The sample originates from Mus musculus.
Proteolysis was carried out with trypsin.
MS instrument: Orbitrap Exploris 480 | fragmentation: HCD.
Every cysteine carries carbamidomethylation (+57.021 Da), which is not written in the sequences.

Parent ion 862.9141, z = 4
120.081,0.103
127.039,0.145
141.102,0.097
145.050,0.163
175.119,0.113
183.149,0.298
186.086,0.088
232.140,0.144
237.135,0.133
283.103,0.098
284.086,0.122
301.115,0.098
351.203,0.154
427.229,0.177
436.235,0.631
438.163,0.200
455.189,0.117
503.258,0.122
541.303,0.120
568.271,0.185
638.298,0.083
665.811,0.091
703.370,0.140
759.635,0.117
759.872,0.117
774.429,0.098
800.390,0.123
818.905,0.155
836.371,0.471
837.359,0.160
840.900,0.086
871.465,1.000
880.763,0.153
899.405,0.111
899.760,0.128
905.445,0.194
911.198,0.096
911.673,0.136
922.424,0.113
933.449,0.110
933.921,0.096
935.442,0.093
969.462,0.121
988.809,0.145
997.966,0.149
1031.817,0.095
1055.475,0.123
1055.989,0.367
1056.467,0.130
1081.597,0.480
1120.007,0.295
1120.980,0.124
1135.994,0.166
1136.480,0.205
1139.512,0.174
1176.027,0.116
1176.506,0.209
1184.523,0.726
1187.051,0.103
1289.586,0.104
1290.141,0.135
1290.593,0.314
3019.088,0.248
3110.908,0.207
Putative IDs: {"APSLPASHTRPGSDVYGDGEDEEPLPATVVNDR": "high, 90%"}
Mods: none
Molecular formula: C146H226N42O55
Calculated monoisotopic mass: 3447.6179 Da
Error: +2.7 ppm
Intensity explained: 39%
Protein: Fibronectin type III domain-containing protein 1 (Fndc1, A0A6I8MWX0)
Residues: 833-865
Species: Mus musculus
Precursor neutral mass: 3447.627 Da
Fragment assignments: y8 871.465, b23(2+) 1184.523, y8(2+) 436.235, y10 1081.597, b22(2+) 1120.007, y8-H2O(2+) 427.229, b16(2+) 818.905, b4-H2O 351.203, b20(2+) 997.966, y6 703.370, b21(2+) 1055.475, y4 503.258, y10(2+) 541.303, y1 175.119, b19(2+) 933.449, b25(2+) 1289.586, a2 141.102